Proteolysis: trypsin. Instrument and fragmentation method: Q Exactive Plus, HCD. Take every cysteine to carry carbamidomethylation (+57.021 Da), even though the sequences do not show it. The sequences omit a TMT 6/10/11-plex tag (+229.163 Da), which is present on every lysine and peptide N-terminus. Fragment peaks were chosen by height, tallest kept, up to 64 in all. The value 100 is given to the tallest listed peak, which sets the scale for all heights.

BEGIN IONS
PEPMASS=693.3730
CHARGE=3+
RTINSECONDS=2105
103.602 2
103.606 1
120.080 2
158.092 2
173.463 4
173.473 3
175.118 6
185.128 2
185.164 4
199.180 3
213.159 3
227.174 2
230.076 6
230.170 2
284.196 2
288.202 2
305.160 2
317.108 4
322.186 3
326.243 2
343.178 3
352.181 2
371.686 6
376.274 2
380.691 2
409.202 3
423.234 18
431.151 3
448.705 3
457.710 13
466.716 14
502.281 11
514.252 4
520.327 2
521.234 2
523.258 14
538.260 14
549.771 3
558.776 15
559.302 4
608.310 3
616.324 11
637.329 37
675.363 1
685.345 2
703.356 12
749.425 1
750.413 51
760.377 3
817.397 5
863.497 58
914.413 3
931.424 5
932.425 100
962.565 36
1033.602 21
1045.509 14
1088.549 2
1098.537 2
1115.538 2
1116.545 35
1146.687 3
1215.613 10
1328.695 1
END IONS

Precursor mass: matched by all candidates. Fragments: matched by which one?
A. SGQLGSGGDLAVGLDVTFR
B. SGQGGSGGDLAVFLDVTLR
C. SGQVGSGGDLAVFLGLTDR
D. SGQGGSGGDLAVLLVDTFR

D, sequence SGQGGSGGDLAVLLVDTFR. Matching b and y ions: 7 for A, 16 for B, 2 for C and 21 for D.

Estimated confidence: confident, 99%
Fragment matches:
120.080	imm F
158.092	y1-NH3
175.118	y1
185.128	LA internal
185.164	VL-CO internal
199.180	LL-CO internal
213.159	VL internal
227.174	LL internal
230.076	GGD internal
230.170	intact tag
284.196	LAV internal
305.160	y2-NH3
317.108	SGGD internal
322.186	y2
326.243	VLL internal
423.234	y3
502.281	b3
521.234	y4-NH3
538.260	y4
559.302	b4
616.324	b5
637.329	y5
675.363	a6
685.345	b6-H2O
703.356	b6
750.413	y6
760.377	b7
817.397	b8
863.497	y7
914.413	b9-H2O
932.425	b9
962.565	y8
1033.602	y9
1045.509	b10
1088.549	a11
1098.537	b11-H2O
1116.545	b11
1146.687	y10
1215.613	b12
1328.695	b13